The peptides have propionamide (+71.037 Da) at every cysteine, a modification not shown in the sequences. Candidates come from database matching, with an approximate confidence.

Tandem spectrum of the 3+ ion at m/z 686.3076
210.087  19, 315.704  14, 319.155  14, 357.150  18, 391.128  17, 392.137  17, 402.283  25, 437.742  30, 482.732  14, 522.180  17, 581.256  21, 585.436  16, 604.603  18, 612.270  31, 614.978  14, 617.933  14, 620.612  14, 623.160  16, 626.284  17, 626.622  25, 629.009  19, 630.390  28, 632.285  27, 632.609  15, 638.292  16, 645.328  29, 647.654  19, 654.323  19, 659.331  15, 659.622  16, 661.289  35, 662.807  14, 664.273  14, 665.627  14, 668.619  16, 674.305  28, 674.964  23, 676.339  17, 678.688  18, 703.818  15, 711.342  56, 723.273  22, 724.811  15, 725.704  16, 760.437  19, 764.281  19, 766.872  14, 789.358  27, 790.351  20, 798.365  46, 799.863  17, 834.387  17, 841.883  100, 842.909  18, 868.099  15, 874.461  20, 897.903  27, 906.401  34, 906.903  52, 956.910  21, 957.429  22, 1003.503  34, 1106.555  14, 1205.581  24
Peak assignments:
y3	402.283
y5	630.390
y5^2+	315.704
y7	874.461
y7^2+	437.742
y8	1003.503
y10	1205.581
y12^2+	711.342
y13^2+	798.365
y14^2+	841.883
y15^2+	906.401
y15^3+	604.603
y16^2+	956.910
y13-H2O^2+	789.358
y15-NH3^2+	897.903
int(ESC)	391.128
y15^2+ isotope	906.903
Candidate peptides:
1. GSTESCN(deam)TTTEDEDLKVR (confidence 80%)

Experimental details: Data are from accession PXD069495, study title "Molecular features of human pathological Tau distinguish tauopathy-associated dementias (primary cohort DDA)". The sample is from Homo sapiens. Sample conditions: material: cerebral cortex; clinical group: Alzheimer disease; extract: sarkosyl-insoluble fraction. Enzyme used for proteolysis: trypsin. The measurements were made on timsTOF Pro.